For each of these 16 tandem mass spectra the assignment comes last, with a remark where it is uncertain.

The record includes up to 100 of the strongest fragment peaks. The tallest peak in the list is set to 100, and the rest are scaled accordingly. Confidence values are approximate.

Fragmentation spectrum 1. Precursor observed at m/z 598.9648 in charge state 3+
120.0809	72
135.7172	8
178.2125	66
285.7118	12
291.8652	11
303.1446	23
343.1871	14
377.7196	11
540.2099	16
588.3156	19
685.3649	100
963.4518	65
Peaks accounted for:
ion	m/z
y2 +HF	303.1446
y5 +LAT	588.3156
y6 +P	685.3649
y6^2	343.1871
b5	540.2099
b9	963.4518
imm F	120.0809
Call: GSEEHPVINFPLATHF
Assignment confidence: fairly high
Other contenders: n/a
Mods: none; Calculated monoisotopic mass: 1793.8737 Da; Error: -0.6 ppm; Share of listed intensity explained: 74%; Bonds covered: 5 of 15; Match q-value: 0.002; Protein's organism: Trichoplusia ni; Measured neutral mass: 1793.873 Da; Residues whose order the peaks leave open: G1-H5, P6-N9, L12-T14, H15-F16

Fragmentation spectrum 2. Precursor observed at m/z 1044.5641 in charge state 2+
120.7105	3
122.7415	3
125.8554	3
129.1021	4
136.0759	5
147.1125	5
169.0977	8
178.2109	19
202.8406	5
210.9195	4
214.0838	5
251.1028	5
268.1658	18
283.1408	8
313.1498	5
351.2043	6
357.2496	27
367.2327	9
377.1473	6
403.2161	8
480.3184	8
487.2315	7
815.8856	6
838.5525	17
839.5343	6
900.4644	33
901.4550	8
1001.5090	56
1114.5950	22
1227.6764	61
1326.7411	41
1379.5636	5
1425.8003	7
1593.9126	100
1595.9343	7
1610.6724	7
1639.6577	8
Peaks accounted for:
ion	m/z
y3 +PMR	403.2161
y8	900.4644
y9 +T	1001.5090
y10 +I	1114.5950
y11 +L	1227.6764
y12 +V	1326.7411
y13 +V	1425.8003
y15 +PA	1593.9126
b4-H2O	313.1498
a2	129.1021
int PA	169.0977
int SY	251.1028
int PAV	268.1658
int PAVV	367.2327
int PAVVL	480.3184
imm Y	136.0759
Call: VGSSYPAVVLITPAVTEPMR selected as M+1
Assignment confidence: fairly high
Other contenders: n/a
Mods: none; Calculated monoisotopic mass: 2086.1133 Da; Share of listed intensity explained: 70%; Bonds covered: 8 of 19; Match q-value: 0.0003; Protein's organism: Trichoplusia ni; Measured neutral mass: 2087.114 Da (M+1 peak); Residues whose order the peaks leave open: V1-Y5, P6-A7, P13-E17, P18-R20

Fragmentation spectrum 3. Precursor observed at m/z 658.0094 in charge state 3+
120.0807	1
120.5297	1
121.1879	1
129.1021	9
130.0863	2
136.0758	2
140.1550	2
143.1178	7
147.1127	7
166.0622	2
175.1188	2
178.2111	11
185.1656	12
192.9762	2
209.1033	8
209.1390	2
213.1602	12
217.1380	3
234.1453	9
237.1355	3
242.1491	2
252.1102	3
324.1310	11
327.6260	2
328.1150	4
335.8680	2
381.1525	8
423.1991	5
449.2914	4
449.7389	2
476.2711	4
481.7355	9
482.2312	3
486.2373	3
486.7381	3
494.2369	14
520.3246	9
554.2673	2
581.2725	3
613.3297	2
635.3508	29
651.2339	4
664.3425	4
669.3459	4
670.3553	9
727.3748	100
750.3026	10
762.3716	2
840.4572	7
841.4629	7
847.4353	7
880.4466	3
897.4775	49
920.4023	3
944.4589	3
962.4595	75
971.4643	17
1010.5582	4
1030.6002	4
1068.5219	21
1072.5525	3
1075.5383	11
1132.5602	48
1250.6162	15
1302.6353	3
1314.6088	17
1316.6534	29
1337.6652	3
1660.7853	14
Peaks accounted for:
ion	m/z
y1 +K	147.1127
y2 +S	234.1453
y4 +EL	476.2711
y5 +H	613.3297
y6 +G	670.3553
y7 +G	727.3748
y8 +I	840.4572
y9 +G	897.4775
y10 +L	1010.5582
y13 +PDD	1337.6652
y13^2	669.3459
y15^2 +AD	762.3716
y16 +H	1660.7853
y16^3	554.2673
y17^2 +V	880.4466
b2 +LV	213.1602
b4 +VH	449.2914
b5 +A	520.3246
b6 +D	635.3508
b8 +PD	847.4353
b9 +D	962.4595
b9^2	481.7355
b10 +L	1075.5383
b11 +G	1132.5602
y1-H2O	129.1021
y1-NH3	130.0863
b9-H2O	944.4589
a2	185.1656
int HA	209.1033
int VH-CO	209.1390
int VH	237.1355
int GGH	252.1102
int HAD	324.1310
int DPD	328.1150
int GGHE	381.1525
int VHAD	423.1991
y8 isotope	841.4629
Call: LVVHADPDDLGIGGHELSK
Assignment confidence: high
Other contenders: n/a
Mods: none; Calculated monoisotopic mass: 1971.0062 Da; Error: +0.1 ppm; Share of listed intensity explained: 72%; Bonds covered: 15 of 18; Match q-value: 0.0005; Protein's organism: Trichoplusia ni; Measured neutral mass: 1971.006 Da; Residues whose order the peaks leave open: L1-V2, P7-D8, E16-L17

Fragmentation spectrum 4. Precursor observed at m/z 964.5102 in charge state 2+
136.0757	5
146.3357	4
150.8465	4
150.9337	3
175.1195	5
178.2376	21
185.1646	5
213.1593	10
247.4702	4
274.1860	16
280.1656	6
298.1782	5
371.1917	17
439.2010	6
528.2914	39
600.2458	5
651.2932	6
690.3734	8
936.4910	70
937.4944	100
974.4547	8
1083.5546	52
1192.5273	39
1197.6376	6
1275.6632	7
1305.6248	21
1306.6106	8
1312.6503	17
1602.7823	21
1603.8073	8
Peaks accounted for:
ion	m/z
y1 +R	175.1195
y2 +V	274.1860
y9	974.4547
y11 +SM	1192.5273
y12 +L	1305.6248
y15 +PTV	1602.7823
b2 +VL	213.1593
a2	185.1646
int PTV-H2O	280.1656
int PTV	298.1782
Call: VLLPTVLSMADDNVAN(deam)VR
Assignment confidence: medium
Other contenders: VLLPTVLSMADDN(deam)VANVR (very low)
Measured neutral mass: 1927.006 Da

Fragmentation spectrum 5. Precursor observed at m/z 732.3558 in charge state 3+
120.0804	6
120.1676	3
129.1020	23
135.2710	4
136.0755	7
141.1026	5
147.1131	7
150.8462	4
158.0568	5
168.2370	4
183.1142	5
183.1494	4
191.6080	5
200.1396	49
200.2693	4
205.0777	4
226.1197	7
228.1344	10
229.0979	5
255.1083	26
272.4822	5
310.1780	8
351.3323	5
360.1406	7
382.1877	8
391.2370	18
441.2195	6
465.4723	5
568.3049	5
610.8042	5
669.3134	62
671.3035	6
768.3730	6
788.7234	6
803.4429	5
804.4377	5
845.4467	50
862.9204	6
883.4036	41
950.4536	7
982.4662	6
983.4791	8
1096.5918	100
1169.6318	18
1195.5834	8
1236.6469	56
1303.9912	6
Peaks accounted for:
ion	m/z
y1 +K	147.1131
y2 +Y	310.1780
y3 +M	441.2195
y5 +PM	669.3134
y6 +V	768.3730
y7 +D	883.4036
y8 +V	982.4662
b2 +NL	228.1344
y1-H2O	129.1020
b11-H2O	1195.5834
a2	200.1396
int PMM	360.1406
int PFH	382.1877
imm F	120.0804
imm Y	136.0755
Call: NLPFHITSN(deam)STVDVPMMYK
Assignment confidence: medium
Other contenders: N(deam)LPFHITSNSTVDVPMMYK (very low)
Protein's organism: Trichoplusia ni; Measured neutral mass: 2194.046 Da

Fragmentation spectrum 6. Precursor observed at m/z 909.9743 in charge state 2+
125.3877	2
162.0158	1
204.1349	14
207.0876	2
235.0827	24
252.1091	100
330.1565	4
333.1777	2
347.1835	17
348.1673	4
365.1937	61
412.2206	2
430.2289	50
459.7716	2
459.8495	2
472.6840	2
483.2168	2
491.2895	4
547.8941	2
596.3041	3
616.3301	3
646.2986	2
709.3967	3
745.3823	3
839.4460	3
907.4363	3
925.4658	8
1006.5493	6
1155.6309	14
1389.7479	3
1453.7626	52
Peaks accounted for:
ion	m/z
y2 +GK	204.1349
y3 +E	333.1777
y4 +P	430.2289
y6 +SV	616.3301
y7 +E	745.3823
y11	1155.6309
y14 +PSN	1453.7626
b2 +NH	252.1091
b3 +L	365.1937
y4-H2O	412.2206
b2-NH3	235.0827
b3-H2O	347.1835
b3-NH3	348.1673
b6-NH3	646.2986
int PSNPSL	596.3041
Call: NHLPSNPSLLESVPEGK selected as M+1
Assignment confidence: high
Other contenders: n/a
Mods: none; Calculated monoisotopic mass: 1816.9319 Da; Share of listed intensity explained: 88%; Bonds covered: 8 of 16; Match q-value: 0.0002; Protein's organism: Trichoplusia ni; Measured neutral mass: 1817.934 Da (M+1 peak); Residues whose order the peaks leave open: N1-H2, P4-N6, P7-L10, S12-V13, G16-K17

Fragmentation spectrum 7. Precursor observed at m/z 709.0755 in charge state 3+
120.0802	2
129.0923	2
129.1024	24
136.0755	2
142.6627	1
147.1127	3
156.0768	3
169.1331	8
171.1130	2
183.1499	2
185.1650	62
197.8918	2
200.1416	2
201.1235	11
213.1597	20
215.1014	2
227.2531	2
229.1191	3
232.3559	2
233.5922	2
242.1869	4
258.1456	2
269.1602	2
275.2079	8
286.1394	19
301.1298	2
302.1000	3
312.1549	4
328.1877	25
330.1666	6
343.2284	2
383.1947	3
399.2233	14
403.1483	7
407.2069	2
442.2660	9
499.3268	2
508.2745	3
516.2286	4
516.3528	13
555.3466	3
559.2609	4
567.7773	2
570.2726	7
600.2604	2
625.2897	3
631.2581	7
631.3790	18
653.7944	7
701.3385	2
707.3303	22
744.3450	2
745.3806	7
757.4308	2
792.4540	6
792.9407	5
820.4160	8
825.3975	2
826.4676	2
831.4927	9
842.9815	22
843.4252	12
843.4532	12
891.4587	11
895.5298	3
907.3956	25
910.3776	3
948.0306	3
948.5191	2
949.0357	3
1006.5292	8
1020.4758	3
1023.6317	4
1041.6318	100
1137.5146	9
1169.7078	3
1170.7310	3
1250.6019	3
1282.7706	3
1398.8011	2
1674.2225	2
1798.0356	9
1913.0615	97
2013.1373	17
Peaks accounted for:
ion	m/z
y1 +K	147.1127
y2 +K	275.2079
y4 +QI	516.3528
y5 +N(deam)	631.3790
y7 +TV	831.4927
y9 +PL	1041.6318
y14^2	792.4540
y15^2 +T	842.9815
y16 +L	1798.0356
y17 +D	1913.0615
b2 +LV	213.1597
b3 +D	328.1877
y1-H2O	129.1024
y4-NH3	499.3268
y9-H2O	1023.6317
y17-H2O^2	948.0306
y17-NH3^2	948.5191
b8-H2O	825.3975
a2	185.1650
int TV	201.1235
int VD	215.1014
int DL	229.1191
int LK	242.1869
int ADD	302.1000
int DLT-H2O	312.1549
int DLT	330.1666
int TADD	403.1483
Call: LVDLTADDLKPLTVN(deam)QIKK
Assignment confidence: high
Other contenders: n/a
Mods: deamidation on N15; Calculated monoisotopic mass: 2124.2042 Da; Error: +0.2 ppm; Share of listed intensity explained: 61%; Bonds covered: 10 of 18; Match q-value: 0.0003; Measured neutral mass: 2124.205 Da; Residues whose order the peaks leave open: L1-V2, A6-K10, P11-L12, T13-V14, Q16-I17

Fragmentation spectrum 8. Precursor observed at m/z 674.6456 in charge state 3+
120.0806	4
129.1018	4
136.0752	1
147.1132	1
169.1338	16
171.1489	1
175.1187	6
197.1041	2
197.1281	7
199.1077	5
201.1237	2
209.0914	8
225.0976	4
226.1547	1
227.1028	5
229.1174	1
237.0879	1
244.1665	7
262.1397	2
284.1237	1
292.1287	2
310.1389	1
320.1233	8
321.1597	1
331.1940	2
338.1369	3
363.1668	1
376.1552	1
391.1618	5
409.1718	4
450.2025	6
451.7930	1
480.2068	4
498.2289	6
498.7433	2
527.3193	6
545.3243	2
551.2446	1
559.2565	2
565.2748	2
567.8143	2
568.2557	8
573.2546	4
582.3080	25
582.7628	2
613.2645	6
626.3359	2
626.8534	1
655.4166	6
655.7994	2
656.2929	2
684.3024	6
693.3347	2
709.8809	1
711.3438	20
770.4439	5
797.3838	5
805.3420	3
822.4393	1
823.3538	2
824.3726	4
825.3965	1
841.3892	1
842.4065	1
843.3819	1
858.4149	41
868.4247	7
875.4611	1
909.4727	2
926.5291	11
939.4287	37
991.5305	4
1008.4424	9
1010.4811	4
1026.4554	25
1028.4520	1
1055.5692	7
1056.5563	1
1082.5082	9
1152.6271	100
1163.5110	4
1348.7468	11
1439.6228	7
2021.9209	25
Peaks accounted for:
ion	m/z
y1 +R	175.1187
y4 +PFY	582.3080
y5 +E	711.3438
y6 +F	858.4149
y8 +SH	1082.5082
b2 +VE	229.1174
b7	939.4287
b8 +S	1026.4554
b9 +H	1163.5110
b10^2 +F	655.7994
b11 +E	1439.6228
y2-NH3	321.1597
y4-NH3	565.2748
y5-H2O	693.3347
y6-NH3	841.3892
b8-H2O	1008.4424
b9-H2O^2	573.2546
a2	201.1237
imm F	120.0806
imm Y	136.0752
Call: VEREYFDSHFEPFYR selected as M+1
Assignment confidence: high
Other contenders: n/a
Mods: none; Calculated monoisotopic mass: 2019.9115 Da; Share of listed intensity explained: 36%; Bonds covered: 7 of 14; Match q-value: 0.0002; Protein's organism: Trichoplusia ni; Measured neutral mass: 2020.915 Da (M+1 peak); Residues whose order the peaks leave open: V1-E2, R3-D7, P12-Y14

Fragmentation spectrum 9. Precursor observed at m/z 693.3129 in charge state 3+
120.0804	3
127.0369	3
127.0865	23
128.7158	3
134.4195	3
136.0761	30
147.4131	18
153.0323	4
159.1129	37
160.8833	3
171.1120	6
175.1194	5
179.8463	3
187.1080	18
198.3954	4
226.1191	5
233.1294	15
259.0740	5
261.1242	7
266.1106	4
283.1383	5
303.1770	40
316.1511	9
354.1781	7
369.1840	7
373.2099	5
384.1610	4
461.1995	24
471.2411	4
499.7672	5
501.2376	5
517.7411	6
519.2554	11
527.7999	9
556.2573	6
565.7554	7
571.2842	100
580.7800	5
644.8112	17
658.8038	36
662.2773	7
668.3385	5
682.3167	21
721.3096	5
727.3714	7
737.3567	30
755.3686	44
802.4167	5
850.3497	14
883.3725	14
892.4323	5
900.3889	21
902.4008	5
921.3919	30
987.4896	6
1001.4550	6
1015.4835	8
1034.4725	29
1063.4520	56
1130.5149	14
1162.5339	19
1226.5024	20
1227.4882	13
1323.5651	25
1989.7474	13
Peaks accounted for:
ion	m/z
y1 +R	175.1194
y2 +Q	303.1770
y4 +TD	519.2554
y5 +Y	682.3167
y6 +W(diox)	900.3889
y7 +Y	1063.4520
y8 +Y	1226.5024
y9 +P	1323.5651
y9^2	662.2773
b5	571.2842
b6 +P	668.3385
b7 +S	755.3686
b9 +PY	1015.4835
y4-H2O	501.2376
b7-H2O	737.3567
b7-H2O^2	369.1840
b10-H2O^2	580.7800
a7	727.3714
a9	987.4896
int GI	171.1120
int PY-CO	233.1294
int PY	261.1242
imm Y	136.0761
Call: REGIDPSPYYW(diox)YTDQR
Assignment confidence: fairly high
Other contenders: n/a
Mods: dioxidation on W11; Calculated monoisotopic mass: 2076.9177 Da; Error: -0.4 ppm; Share of listed intensity explained: 52%; Bonds covered: 10 of 15; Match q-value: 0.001; Measured neutral mass: 2076.917 Da; Residues whose order the peaks leave open: R1-D5, T13-D14

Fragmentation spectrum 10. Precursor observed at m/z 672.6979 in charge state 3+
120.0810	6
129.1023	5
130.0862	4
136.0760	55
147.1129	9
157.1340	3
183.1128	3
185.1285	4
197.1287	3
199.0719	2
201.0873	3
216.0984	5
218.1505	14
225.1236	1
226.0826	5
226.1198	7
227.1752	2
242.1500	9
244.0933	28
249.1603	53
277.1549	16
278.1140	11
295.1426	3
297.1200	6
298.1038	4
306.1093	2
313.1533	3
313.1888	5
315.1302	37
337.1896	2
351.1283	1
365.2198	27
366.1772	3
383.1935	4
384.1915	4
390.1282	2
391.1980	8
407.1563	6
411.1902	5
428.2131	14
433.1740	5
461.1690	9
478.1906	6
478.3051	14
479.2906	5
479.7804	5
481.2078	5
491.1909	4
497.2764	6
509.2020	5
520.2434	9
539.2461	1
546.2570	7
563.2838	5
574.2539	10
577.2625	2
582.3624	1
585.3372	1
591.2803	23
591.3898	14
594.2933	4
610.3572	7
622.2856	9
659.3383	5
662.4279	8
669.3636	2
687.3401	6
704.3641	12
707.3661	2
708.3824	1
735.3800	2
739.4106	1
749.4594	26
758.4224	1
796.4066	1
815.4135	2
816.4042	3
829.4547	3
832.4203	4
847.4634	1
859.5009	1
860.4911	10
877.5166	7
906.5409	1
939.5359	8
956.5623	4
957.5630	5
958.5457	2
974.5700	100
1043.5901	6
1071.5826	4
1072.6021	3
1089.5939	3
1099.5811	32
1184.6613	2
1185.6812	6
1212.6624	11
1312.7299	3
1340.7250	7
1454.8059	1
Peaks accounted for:
ion	m/z
y1 +K	147.1129
y2 +A	218.1505
y3 +F	365.2198
y3^2	183.1128
y4 +L	478.3051
y5 +L	591.3898
y6 +A	662.4279
y7 +S	749.4594
y8 +Q	877.5166
y9 +P	974.5700
y10 +N(-nh3)	1071.5826
y11 +L	1184.6613
y12 +Q	1312.7299
b2 +LY	277.1549
b3 +N	391.1980
b4 +E	520.2434
b5 +A	591.2803
b6 +I	704.3641
b7 +Q	832.4203
y1-H2O	129.1023
y1-NH3	130.0862
y8-H2O	859.5009
y8-NH3	860.4911
y9-H2O	956.5623
b5-NH3	574.2539
b6-NH3	687.3401
a2	249.1603
a5	563.2838
int AI-CO	157.1340
int AI	185.1285
int EA	201.0873
int QS	216.0984
int NE-H2O	226.0826
int PQ	226.1198
int LL	227.1752
int IQ	242.1500
int NE	244.0933
int YN	278.1140
int PQS-H2O	295.1426
int NEA-H2O	297.1200
int PQS	313.1533
int AIQ	313.1888
int NEA	315.1302
int PQSA	384.1915
int YNE	407.1563
int NEAI	428.2131
int PQSAL	497.2764
int PQSALL	610.3572
imm F	120.0810
imm Y	136.0760
Call: LYNEAIQLN(-nh3)PQSALLFAK
Assignment confidence: medium
Other contenders: n/a
Measured neutral mass: 2015.072 Da

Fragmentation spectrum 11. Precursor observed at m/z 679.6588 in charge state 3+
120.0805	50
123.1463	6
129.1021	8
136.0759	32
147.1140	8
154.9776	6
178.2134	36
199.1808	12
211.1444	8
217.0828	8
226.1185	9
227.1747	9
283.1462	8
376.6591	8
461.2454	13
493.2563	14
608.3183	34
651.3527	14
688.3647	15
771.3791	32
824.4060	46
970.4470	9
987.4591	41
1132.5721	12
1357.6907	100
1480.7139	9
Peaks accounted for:
ion	m/z
y4	461.2454
y5 +F	608.3183
y6 +Y	771.3791
y8 +SE	987.4591
b2 +IP	211.1444
b7	824.4060
int SE	217.0828
int PQ	226.1185
imm F	120.0805
imm Y	136.0759
Call: IPTMYFAPQSEYFANTR selected as M+1
Assignment confidence: fairly high
Other contenders: n/a
Mods: none; Calculated monoisotopic mass: 2034.9509 Da; Share of listed intensity explained: 50%; Bonds covered: 6 of 16; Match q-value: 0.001; Protein's organism: Trichoplusia ni; Measured neutral mass: 2035.955 Da (M+1 peak); Residues whose order the peaks leave open: I1-P2, T3-A7, P8-Q9, S10-E11, A14-R17

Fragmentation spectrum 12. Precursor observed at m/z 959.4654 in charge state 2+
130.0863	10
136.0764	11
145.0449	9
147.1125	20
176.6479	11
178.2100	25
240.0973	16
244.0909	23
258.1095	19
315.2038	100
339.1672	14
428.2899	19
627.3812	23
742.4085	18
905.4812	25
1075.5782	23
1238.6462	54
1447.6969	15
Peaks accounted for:
ion	m/z
y1 +K	147.1125
y3 +PA	315.2038
y4 +L	428.2899
y6 +QA	627.3812
y7 +N(deam)	742.4085
y8 +Y	905.4812
y10 +GL	1075.5782
y11 +Y	1238.6462
y1-NH3	130.0863
int N(deam)Q	244.0909
imm Y	136.0764
Call: TTGGESFYGLYN(deam)QALPAK
Assignment confidence: fairly high
Other contenders: n/a
Mods: deamidation on N12; Calculated monoisotopic mass: 1916.9156 Da; Error: +0.3 ppm; Share of listed intensity explained: 75%; Bonds covered: 8 of 17; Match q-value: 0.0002; Protein's organism: Trichoplusia ni; Measured neutral mass: 1916.916 Da; Residues whose order the peaks leave open: T1-F7, G9-L10, Q13-A14, P16-A17

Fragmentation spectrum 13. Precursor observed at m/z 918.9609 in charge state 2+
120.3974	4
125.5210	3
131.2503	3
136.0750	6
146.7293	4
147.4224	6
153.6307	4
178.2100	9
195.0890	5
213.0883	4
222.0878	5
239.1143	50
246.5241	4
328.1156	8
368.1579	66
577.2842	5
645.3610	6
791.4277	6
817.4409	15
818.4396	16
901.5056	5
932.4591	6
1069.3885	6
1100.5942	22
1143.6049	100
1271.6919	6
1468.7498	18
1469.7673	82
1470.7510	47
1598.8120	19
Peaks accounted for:
ion	m/z
y8	817.4409
y9 +D	932.4591
y14	1468.7498
b2 +TH	239.1143
b3 +E	368.1579
y8 isotope	818.4396
Call: THEPTQPLDAGLGMNVR selected as M+1
Assignment confidence: medium
Other contenders: n/a
Measured neutral mass: 1835.907 Da (M+1 peak)

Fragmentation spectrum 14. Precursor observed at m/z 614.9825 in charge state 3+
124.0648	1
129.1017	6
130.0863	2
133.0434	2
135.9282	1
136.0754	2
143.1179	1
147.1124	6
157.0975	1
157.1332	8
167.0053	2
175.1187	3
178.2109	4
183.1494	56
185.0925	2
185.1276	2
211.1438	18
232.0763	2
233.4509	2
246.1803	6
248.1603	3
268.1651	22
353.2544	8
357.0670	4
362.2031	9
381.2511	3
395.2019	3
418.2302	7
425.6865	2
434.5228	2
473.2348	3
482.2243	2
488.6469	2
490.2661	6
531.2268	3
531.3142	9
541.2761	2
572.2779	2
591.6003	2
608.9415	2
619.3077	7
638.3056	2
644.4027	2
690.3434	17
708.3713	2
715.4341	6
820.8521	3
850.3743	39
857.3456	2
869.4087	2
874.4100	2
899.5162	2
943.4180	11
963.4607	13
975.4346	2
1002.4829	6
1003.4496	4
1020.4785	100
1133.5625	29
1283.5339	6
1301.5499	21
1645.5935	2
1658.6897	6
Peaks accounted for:
ion	m/z
y1 +K	147.1124
y2 +V	246.1803
y4 +GD	418.2302
y5 +L	531.3142
y6 +I	644.4027
y7 +A	715.4341
y9 +PS	899.5162
b8	943.4180
y1-H2O	129.1017
y1-NH3	130.0863
Call: LTM(ox)HTVEDPSAILGDVK selected as M+1
Assignment confidence: fairly high
Other contenders: n/a
Mods: oxidation on M3; Calculated monoisotopic mass: 1840.9241 Da; Share of listed intensity explained: 11%; Bonds covered: 7 of 16; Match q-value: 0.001; Protein's organism: Trichoplusia ni; Measured neutral mass: 1841.926 Da (M+1 peak); Residues whose order the peaks leave open: L1-D8, P9-S10, G14-D15

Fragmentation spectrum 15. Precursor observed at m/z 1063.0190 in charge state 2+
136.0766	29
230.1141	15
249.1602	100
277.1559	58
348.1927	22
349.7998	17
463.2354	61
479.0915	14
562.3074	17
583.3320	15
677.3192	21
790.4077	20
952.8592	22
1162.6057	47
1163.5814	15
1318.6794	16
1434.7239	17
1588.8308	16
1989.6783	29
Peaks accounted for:
ion	m/z
y4	463.2354
y5 +V	562.3074
y6 +D	677.3192
y7 +L	790.4077
y10 +VC(cam)I	1162.6057
y12 +GV	1318.6794
b2 +YI	277.1559
b3 +A	348.1927
a2	249.1602
int ATG	230.1141
imm Y	136.0766
Call: YIATGADN(deam)GVVC(cam)ILDVMQGK
Assignment confidence: fairly high
Other contenders: n/a
Mods: deamidation on N8 and carbamidomethylation on C12; Calculated monoisotopic mass: 2124.0231 Da; Error: +0.2 ppm; Share of listed intensity explained: 74%; Bonds covered: 8 of 19; Protein's organism: Trichoplusia ni; Measured neutral mass: 2124.023 Da; Residues whose order the peaks leave open: Y1-I2, T4-N8, G9-V10, V11-I13, M17-K20

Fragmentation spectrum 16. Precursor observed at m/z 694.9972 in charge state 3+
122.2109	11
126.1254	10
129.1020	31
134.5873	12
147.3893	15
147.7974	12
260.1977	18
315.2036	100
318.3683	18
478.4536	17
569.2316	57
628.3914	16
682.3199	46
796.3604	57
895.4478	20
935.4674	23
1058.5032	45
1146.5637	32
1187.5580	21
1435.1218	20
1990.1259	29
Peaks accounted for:
ion	m/z
y3 +PAK	315.2036
y10	1058.5032
y11 +E	1187.5580
b5	569.2316
b6 +L	682.3199
b7 +N	796.3604
y1-H2O	129.1020
Call: HSETNLNVENTENVGEPAK selected as M+1
Assignment confidence: fairly high
Other contenders: n/a
Mods: none; Calculated monoisotopic mass: 2080.9661 Da; Share of listed intensity explained: 58%; Bonds covered: 6 of 18; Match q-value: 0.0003; Protein's organism: Trichoplusia ni; Measured neutral mass: 2081.970 Da (M+1 peak); Residues whose order the peaks leave open: H1-N5, N10-E16, P17-K19

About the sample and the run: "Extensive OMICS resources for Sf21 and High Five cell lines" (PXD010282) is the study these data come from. Species in the dataset: Spodoptera frugiperda and Trichoplusia ni. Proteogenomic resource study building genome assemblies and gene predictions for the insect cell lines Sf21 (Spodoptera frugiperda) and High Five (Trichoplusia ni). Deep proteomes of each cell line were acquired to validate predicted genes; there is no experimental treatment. The protease here was trypsin. Processing: isotope clusters collapsed and converted to charge 1; other peaks left as measured.